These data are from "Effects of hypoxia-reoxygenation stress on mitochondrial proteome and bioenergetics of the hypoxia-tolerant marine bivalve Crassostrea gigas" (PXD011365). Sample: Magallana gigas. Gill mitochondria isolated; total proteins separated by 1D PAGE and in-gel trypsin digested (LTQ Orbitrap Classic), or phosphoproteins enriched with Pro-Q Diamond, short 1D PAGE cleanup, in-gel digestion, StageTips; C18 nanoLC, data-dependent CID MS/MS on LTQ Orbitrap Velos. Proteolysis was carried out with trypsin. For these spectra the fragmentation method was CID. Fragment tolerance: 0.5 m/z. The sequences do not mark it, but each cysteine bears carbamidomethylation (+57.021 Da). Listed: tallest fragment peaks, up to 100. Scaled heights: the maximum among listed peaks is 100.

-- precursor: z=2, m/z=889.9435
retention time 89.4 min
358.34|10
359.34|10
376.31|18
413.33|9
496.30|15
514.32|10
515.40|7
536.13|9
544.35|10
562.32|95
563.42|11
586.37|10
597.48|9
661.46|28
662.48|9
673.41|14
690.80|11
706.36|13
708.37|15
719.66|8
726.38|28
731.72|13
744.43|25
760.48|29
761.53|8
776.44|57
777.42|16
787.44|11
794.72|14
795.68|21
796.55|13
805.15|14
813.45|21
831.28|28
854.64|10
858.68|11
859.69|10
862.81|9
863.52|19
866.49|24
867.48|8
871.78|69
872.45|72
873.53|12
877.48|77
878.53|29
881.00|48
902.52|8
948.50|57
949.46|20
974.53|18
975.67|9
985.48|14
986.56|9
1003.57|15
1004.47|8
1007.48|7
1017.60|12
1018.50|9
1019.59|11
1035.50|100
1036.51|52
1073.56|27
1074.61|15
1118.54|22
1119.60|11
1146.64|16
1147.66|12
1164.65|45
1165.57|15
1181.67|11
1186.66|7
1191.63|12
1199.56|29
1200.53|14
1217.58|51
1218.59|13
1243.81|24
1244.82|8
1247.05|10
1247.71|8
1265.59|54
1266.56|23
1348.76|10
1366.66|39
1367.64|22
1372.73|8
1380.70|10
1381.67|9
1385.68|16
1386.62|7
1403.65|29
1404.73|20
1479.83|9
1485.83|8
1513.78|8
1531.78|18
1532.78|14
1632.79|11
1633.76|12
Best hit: VAELTTESATDVWQTK (prob. 99%)
PTMs: none
Elemental formula: C77H123N19O29
Monoisotopic mass: 1777.8734 Da
Bonds covered: 14 of 15
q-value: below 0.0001
Observed mass: 1777.872 Da
Annotation:
376.31: y3
562.32: y4
661.46: y5
776.44: y6
877.48: y7
948.50: y8
1035.50: y9
1164.65: y10
1265.59: y11
1366.66: y12
1479.83: y13
805.15: y14(2+)
413.33: b4
514.32: b5
744.43: b7
902.52: b9
1003.57: b10
1118.54: b11
1217.58: b12
1403.65: b13
1531.78: b14
1632.79: b15
544.35: y4-H2O
1247.71: y11-H2O
496.30: b5-H2O
726.38: b7-H2O
813.45: b8-H2O
985.48: b10-H2O
1199.56: b12-H2O
1385.68: b13-H2O
1513.78: b14-H2O
881.00: p-H2O(2+)
563.42: y4+i
662.48: y5+i
777.42: y6+i
878.53: y7+i
949.46: y8+i
986.56: b10-H2O+i
1004.47: b10+i
1036.51: y9+i
1119.60: b11+i
1165.57: y10+i
1200.53: b12-H2O+i
1218.59: b12+i
1266.56: y11+i
1367.64: y12+i
1404.73: b13+i
1532.78: b14+i
1633.76: b15+i